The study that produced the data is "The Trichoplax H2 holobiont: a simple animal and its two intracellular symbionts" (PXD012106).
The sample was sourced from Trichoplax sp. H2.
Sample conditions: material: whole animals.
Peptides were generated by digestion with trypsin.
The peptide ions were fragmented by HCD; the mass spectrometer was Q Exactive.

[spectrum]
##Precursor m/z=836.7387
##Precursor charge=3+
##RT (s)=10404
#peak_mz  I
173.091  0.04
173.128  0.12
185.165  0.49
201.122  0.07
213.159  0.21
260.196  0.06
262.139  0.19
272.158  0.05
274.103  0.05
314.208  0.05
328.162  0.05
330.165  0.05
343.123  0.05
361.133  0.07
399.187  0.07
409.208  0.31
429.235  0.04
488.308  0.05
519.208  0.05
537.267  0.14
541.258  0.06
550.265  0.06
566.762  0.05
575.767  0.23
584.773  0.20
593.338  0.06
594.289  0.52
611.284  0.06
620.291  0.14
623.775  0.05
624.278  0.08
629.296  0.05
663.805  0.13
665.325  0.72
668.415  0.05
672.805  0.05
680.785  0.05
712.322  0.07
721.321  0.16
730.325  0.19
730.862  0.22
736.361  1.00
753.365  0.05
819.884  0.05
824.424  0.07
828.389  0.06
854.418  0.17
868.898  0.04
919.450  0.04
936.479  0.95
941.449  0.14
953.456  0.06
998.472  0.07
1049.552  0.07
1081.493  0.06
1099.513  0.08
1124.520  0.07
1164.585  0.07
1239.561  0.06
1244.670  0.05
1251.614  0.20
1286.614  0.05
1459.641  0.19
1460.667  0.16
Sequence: VLTAAHC[+57.0215]TSGTSASDITVAAGQFDK
Match probability: 0.99
Modified residues: carbamidomethylation on C7
Share of listed intensity explained: 81%
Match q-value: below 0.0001
Order not fixed by the main ion series: V1-L2, A4-H6, S12-A13, T17-V18, D24-K25
Annotation: internal TA (173.091), internal TV-CO (173.128), a2 (185.165), internal TV (201.122), b2 (213.159), y2 (262.139), internal TVA (272.158), internal ASD (274.103), b3 (314.208), internal AAGQ (328.162), internal DIT (330.165), internal SASD (361.133), y3 (409.208), internal DITV (429.235), y4 (537.267), b11-H2O 2+ (541.258), b11 2+ (550.265), b12-H2O 2+ (584.773), b6 (593.338), y5 (594.289), b13-H2O 2+ (620.291), b13 2+ (629.296), b14-H2O 2+ (663.805), y6 (665.325), b14 2+ (672.805), b15-H2O 2+ (721.321), b15 2+ (730.325), y7 (736.361), b7 (753.365), b17-H2O 2+ (828.389), b8 (854.418), y9-NH3 (919.450), y9 (936.479), b9 (941.449), b10 (998.472), y10 (1049.552), b11-H2O (1081.493), b11 (1099.513), y11 (1164.585), b13-H2O (1239.561), y12 (1251.614), b15 (1459.641)